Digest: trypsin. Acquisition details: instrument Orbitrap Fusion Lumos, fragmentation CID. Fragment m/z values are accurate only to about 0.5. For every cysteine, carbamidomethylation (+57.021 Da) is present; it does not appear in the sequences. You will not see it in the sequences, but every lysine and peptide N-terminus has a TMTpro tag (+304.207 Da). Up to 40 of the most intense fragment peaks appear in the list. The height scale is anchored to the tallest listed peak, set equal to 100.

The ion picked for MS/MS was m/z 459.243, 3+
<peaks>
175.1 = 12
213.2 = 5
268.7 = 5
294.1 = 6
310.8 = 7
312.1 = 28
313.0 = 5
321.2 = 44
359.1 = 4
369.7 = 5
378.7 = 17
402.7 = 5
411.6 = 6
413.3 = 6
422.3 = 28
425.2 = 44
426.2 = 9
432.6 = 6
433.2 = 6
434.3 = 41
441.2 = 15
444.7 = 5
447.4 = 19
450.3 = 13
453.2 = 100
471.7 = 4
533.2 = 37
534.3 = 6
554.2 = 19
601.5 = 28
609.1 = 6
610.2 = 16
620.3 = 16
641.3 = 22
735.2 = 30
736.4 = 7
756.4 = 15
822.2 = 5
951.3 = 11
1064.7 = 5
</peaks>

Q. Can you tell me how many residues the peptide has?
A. Length: 9 residues.

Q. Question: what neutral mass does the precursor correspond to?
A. Taking the proton mass 1.00728 off the m/z and then multiplying by 3 gives 1374.707 Da.

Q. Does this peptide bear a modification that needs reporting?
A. Modifications to report: none.

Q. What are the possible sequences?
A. EVSDSEIHR
Certainty: very strong, 99%

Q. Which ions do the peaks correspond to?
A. 453.2 p-H2O+++ | 321.2 y5++ | 425.2 y3+ | 434.3 b1+ | 533.2 b2+ | 735.2 b4+ | 422.3 y7++ | 601.5 b8++ | 312.1 y2+ | 641.3 y5+ | 554.2 y4+ | 378.7 y6++ | 620.3 b3+ | 756.4 y6+ | 175.1 y1+ | 951.3 b6+ | 426.2 y3+ 13C | 736.4 b4+ 13C | 411.6 b5++ | 413.3 y7-H2O++ | 534.3 b2+ 13C | 294.1 y2-H2O+ | 369.7 y6-H2O++ | 268.7 y4-H2O++ | 213.2 y3++ | 822.2 b5+ | 402.7 b5-H2O++ | 1064.7 b7+ | 359.1 b4-H2O++ | 471.7 y8++

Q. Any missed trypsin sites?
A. No missed cleavages.

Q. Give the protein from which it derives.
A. Myomesin-2 (MYOM2, P54296), residues 1055 to 1063.

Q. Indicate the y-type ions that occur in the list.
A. y1, y2, y3, y4, y5, y6, y7 and y8.

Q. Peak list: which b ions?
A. b1, b2, b3, b4, b5, b6, b7 and b8.